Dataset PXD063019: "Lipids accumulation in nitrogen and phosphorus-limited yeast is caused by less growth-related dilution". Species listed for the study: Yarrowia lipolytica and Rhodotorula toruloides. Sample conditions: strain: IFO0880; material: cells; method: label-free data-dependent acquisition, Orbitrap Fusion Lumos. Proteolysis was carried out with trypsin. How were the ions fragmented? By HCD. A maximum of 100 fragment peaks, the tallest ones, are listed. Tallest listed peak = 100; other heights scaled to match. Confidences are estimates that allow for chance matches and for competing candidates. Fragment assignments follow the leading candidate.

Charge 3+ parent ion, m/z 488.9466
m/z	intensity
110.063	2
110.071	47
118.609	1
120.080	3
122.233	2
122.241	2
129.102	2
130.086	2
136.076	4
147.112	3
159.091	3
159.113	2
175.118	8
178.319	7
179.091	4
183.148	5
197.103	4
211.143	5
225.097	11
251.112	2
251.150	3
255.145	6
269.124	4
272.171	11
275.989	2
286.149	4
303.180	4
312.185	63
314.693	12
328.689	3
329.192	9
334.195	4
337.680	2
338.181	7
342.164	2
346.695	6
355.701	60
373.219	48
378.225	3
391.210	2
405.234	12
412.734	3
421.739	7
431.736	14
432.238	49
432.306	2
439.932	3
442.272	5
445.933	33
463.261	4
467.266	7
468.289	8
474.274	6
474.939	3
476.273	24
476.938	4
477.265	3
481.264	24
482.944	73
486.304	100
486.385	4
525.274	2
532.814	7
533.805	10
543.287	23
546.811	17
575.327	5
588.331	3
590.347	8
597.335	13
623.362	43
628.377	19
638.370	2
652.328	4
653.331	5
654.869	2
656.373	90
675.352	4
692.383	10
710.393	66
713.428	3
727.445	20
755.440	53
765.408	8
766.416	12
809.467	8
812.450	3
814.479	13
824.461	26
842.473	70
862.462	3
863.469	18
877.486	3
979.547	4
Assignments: 175.118 [y1 +R]; 272.171 [y2 +P]; 373.219 [y3 +T]; 486.304 [y4 +L]; 623.362 [y5 +H]; 312.185 [y5++]; 710.393 [y6 +S]; 355.701 [y6++]; 809.467 [y7 +V]; 405.234 [y7++]; 533.805 [y10++ +SGL]; 590.347 [y11++ +L]; 445.933 [y12+++ +R]; 286.149 [b2 +ER]; 543.287 [b5 +LSG]; 656.373 [b6 +L]; 328.689 [b6++]; 755.440 [b7 +V]; 378.225 [b7++]; 842.473 [b8 +S]; 421.739 [b8++]; 546.811 [b10++ +HL]; 597.335 [b11++ +T]; 255.145 [y2-NH3]; 468.289 [y4-H2O]; 303.180 [y5-H2O++]; 692.383 [y6-H2O]; 346.695 [y6-H2O++]; 269.124 [b2-NH3]; 525.274 [b5-H2O]; 824.461 [b8-H2O]; 412.734 [b8-H2O++]; 481.264 [b9-H2O++]; 588.331 [b11-H2O++]; 628.377 [a6]; 727.445 [a7]; 814.479 [a8]; 482.944 [precursor-H2O+++]; 197.103 [internal SH-CO]; 225.097 [internal SH]; 251.150 [internal HL]; 338.181 [internal SHL]; 110.071 [imm(H)]
Sequence: ERLSGLVSHLTPR - high
Chemical formula: C63H109N21O19; Bond coverage: 11 of 12; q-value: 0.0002; Order not fixed by the main ion series: S4-G5